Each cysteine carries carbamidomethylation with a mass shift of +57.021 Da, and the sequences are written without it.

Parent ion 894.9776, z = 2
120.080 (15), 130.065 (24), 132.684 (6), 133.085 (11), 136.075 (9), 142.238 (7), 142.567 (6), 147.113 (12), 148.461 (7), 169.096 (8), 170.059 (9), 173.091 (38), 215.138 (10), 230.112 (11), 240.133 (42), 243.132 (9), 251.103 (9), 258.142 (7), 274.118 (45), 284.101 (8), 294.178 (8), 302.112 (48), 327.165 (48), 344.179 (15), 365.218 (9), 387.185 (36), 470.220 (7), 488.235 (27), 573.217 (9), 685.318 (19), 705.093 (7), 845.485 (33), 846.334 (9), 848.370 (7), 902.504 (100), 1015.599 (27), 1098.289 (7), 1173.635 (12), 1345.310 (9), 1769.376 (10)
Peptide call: (+43.01)-TLETQSALGPALQAAFK, probability 90%
Modifications: carbamylation on the N-terminus; Molecular formula: C79H129N21O26; Precursor error: -0.6 ppm; Share of listed intensity explained: 53%; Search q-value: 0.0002; Protein match: Protein transport protein Sec24A (SEC24A, O95486); Residues: 609-625; Neutral mass: 1787.941 Da
Interpreted peaks: 120.080 [imm(F)], 147.113 [y_1], 169.096 [internal PA], 215.138 [internal LE-CO], 230.112 [internal TQ], 240.133 [b_2-H2O], 243.132 [internal LE], 258.142 [b_2], 294.178 [y_2], 344.179 [internal LET], 365.218 [y_3], 387.185 [b_3], 470.220 [b_4-H2O], 488.235 [b_4], 685.318 [b_6-H2O], 845.485 [y_8], 902.504 [y_9], 1015.599 [y_10]

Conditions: The sample was prepared from Homo sapiens. The sample: strain: peripheral blood mononuclear cells; material: whole cell lysate; extract: affinity pull-down on immobilised UNC0965 (biotinylated UNC0638). The protein sample was treated with trypsin for digestion. Data acquired on Q Exactive. The software merged each recognised isotope cluster into one peak at charge 1.